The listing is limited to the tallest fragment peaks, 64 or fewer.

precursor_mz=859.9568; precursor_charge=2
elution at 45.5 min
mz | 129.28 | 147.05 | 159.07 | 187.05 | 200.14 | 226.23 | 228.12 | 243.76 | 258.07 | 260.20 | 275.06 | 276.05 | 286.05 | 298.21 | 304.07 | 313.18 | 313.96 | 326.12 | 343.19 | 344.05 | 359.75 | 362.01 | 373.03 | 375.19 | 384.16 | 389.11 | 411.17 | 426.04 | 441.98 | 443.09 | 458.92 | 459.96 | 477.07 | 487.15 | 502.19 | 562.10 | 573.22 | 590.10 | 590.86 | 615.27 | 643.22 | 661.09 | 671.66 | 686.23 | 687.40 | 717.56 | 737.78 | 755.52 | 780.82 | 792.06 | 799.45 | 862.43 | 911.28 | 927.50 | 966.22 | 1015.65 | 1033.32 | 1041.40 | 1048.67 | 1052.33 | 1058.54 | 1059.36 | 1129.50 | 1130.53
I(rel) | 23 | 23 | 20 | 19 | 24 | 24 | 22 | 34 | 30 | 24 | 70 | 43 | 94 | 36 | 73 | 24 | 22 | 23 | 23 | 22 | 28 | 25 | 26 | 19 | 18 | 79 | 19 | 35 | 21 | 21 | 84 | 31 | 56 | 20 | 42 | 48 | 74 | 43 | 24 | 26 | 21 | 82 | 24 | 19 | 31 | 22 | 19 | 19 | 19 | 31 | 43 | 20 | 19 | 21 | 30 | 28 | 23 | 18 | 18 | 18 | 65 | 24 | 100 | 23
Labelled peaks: 147.05 = y1+ +K, 276.05 = y2+ +E, 389.11 = y3+ +L, 502.19 = y4+ +I, 573.22 = y5+ +A, 686.23 = y6+ +I, 799.45 = y7+ +L, 927.50 = y8+ +Q, 1058.54 = y9+ +M, 1129.50 = y10+ +A, 275.06 = b2+ +(ac)-MT, 362.01 = b3+ +S, 477.07 = b4+ +D, 590.10 = b5+ +I, 661.09 = b6+ +A, 792.06 = b7+ +M, 1033.32 = b9+ +QL, 643.22 = b6-H2O+, 562.10 = a5+, 1059.36 = y9+ M+1, 1130.53 = y10+ M+1
Peptide: (ac)-MTSDIAMQLIAILEK
P(correct): 99%
PTMs: acetylation on the N-terminus | Formula: C75H131N17O24S2 | Share of listed intensity explained: 44% | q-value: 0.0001 | Protein match: Importin subunit beta (Fs(2)Ket, O18388) | Position in protein: 1-15 | Species: Drosophila melanogaster | Neutral mass: 1717.899 Da

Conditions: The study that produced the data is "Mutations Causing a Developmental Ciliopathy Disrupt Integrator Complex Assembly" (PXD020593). Species listed for the study: Drosophila melanogaster and Homo sapiens. Proteins were cut into peptides with trypsin. Instrument = Orbitrap Fusion. MS2 resolution: low (0.5 m/z tolerance).